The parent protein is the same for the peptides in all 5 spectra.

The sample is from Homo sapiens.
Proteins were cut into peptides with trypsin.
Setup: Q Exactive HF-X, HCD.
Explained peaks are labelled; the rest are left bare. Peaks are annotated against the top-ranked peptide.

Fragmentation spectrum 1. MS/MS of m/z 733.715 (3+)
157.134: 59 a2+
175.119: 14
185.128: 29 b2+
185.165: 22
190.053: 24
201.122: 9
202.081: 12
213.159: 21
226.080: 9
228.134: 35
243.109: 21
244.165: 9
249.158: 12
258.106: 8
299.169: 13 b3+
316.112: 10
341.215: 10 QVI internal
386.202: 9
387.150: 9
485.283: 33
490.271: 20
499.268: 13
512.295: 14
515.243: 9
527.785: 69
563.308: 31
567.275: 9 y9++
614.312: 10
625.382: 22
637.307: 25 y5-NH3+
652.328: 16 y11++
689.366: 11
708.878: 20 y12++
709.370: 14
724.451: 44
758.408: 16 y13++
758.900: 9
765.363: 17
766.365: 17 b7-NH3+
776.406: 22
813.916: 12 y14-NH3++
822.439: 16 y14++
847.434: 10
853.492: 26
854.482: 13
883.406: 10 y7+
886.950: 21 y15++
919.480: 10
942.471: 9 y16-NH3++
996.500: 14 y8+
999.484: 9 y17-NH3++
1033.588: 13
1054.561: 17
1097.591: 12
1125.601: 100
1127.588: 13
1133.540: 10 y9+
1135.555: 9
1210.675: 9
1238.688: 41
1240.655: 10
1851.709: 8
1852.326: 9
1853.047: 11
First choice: ALNQEQVIAVHIDNGFM(+15.99)RK, confident

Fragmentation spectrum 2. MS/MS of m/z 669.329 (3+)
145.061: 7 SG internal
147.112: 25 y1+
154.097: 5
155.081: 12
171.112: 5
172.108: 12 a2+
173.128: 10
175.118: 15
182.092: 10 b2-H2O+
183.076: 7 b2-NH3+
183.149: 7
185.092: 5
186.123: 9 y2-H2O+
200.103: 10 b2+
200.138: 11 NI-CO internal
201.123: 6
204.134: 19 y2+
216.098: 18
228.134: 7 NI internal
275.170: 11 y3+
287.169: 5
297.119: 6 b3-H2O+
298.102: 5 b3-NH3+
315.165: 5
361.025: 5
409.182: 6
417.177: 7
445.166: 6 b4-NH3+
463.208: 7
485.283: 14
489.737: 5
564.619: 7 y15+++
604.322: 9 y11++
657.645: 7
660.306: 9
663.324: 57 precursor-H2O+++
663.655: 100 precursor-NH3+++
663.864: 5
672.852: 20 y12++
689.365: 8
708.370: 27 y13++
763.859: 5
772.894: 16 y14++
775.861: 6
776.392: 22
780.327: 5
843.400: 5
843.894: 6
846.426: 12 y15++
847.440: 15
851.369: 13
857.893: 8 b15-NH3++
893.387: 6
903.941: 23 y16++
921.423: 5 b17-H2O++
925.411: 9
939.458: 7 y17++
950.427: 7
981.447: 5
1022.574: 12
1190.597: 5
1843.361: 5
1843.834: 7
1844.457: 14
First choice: QADFEAHNILRESGYAGK, confident

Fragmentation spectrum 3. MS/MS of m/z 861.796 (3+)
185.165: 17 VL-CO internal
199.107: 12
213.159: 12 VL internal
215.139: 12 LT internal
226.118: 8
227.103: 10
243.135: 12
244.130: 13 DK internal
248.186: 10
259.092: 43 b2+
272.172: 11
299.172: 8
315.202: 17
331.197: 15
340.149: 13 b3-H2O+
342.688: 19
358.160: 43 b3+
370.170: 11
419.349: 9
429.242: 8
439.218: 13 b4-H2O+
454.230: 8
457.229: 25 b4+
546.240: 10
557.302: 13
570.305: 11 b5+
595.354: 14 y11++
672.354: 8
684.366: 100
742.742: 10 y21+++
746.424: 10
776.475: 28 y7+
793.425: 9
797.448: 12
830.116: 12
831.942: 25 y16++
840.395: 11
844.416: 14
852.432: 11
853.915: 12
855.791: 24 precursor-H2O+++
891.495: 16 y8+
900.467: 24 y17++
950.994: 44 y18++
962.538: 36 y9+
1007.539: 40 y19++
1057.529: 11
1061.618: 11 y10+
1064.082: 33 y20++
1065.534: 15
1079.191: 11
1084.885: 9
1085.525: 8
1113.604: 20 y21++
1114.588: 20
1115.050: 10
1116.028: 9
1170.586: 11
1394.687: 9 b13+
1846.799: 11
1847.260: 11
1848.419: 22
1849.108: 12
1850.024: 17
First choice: EEVVLLTHGDSVDKVADGFKVVAR, confident

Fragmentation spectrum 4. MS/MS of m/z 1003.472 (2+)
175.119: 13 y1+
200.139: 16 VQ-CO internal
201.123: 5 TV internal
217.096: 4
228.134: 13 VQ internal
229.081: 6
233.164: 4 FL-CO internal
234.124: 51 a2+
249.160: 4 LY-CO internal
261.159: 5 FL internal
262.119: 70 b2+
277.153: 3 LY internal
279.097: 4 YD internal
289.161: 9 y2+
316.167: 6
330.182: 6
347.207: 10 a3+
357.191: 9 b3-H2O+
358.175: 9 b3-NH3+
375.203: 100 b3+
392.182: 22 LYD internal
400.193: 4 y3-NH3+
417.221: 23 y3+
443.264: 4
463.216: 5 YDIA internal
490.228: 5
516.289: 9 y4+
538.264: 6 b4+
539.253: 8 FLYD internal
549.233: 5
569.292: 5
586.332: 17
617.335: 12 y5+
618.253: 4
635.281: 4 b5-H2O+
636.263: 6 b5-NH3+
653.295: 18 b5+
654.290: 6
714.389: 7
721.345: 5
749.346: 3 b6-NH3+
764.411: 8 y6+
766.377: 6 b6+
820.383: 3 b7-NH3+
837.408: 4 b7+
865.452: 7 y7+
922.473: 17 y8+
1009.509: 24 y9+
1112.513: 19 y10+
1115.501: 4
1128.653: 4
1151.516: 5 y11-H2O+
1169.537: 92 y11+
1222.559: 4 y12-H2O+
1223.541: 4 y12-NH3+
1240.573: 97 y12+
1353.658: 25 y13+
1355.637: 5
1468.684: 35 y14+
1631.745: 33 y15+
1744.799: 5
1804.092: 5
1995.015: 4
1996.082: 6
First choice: NFLYDIAGCSGTFTVQNR, confident

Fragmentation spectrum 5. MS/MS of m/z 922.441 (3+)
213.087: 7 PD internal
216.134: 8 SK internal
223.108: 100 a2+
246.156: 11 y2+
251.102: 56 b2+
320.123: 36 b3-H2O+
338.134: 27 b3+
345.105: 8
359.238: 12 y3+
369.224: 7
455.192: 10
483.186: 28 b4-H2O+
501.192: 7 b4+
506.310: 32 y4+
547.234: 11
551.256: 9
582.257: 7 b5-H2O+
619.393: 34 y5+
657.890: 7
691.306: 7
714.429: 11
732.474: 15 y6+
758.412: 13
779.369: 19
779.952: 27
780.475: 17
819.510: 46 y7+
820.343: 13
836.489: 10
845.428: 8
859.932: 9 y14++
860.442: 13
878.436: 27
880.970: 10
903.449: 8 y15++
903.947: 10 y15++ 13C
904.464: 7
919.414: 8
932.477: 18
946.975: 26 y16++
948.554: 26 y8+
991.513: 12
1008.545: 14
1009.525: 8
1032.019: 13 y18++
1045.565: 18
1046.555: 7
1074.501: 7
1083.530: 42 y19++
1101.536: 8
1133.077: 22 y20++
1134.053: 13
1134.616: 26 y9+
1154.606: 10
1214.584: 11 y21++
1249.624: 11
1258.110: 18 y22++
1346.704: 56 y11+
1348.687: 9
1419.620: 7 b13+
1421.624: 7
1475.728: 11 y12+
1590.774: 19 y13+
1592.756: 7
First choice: SYSYVCGISSKDEPDWESLIFLAR, confident

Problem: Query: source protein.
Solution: GMP synthase [glutamine-hydrolyzing] (GMPS, P49915).

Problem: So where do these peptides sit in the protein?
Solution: EEVVLLTHGDSVDKVADGFKVVAR (146-169), NFLYDIAGCSGTFTVQNR (205-222), ALNQEQVIAVHIDNGFMRK (259-277), SYSYVCGISSKDEPDWESLIFLAR (525-548), QADFEAHNILRESGYAGK (590-607).

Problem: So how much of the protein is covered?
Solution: covered=103; length=693 residues; coverage=15%